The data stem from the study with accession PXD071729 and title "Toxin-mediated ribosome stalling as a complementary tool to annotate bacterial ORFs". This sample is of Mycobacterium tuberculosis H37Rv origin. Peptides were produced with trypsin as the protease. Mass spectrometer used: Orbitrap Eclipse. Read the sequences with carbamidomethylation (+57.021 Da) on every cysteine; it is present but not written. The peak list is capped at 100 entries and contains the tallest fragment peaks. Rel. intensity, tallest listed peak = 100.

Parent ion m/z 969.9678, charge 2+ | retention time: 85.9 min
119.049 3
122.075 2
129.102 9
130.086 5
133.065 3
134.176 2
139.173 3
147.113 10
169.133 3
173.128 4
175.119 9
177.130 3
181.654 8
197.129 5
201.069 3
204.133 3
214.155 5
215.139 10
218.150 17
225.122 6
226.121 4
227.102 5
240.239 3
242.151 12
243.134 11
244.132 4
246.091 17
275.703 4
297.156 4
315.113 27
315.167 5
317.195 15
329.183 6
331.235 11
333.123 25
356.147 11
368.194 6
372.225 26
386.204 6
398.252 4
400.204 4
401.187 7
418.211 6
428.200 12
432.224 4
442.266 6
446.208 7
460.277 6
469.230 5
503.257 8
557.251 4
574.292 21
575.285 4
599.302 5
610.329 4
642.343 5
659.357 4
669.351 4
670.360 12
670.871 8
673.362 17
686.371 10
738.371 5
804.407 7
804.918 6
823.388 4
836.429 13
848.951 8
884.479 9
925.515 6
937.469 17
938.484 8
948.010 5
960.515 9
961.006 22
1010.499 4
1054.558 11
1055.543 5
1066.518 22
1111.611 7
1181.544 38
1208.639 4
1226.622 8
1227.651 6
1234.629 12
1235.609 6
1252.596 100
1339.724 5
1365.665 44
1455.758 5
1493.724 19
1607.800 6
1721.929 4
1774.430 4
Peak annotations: [(175.119, "y1 +R"), (317.195, "y3 +AA"), (432.224, "y4 +D"), (503.257, "y5 +A"), (574.292, "y6 +A"), (673.362, "y7 +V"), (836.429, "y8 +Y"), (937.469, "y9 +T"), (1066.518, "y10 +E"), (1181.544, "y11 +D"), (1365.665, "y13 +IA"), (1493.724, "y14 +Q"), (246.091, "b2 +MN"), (333.123, "b3 +S"), (446.208, "b4 +I"), (315.113, "b3-H2O"), (428.200, "b4-H2O"), (418.211, "a4"), (214.155, "internal IQ-CO"), (242.151, "internal IQ"), (297.156, "internal NSI-H2O"), (315.167, "internal NSI"), (329.183, "internal SIQ"), (442.266, "internal SIQI")]
Likeliest peptide: MNSIQIADETYVAADAAR (prob. 99%)
Elemental formula: C81H131N23O30S | Calculated mass: 1937.9153 Da | Intensity explained: 39% | Bond coverage: 14 of 17 | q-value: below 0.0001 | Protein: Polyketide cyclase / dehydrase and lipid transport (Rv2186c, O53520) | Position in protein: 1-18 | Taxon: Mycobacterium tuberculosis | Precursor neutral mass: 1937.921 Da | Order not shown by the fragments: M1-N2, I6-A7
Apparently also in the isolation window: ELLQDLGREPTPEELAK, 2+, precursor 969.51. Ions: y1 147.113, y2 218.150, b2 243.134, y3 331.235, y4 460.277, b5 599.302, y6 686.371, y8 884.479, b8 925.515, b9 1054.558, y12 1339.724, b14 1607.800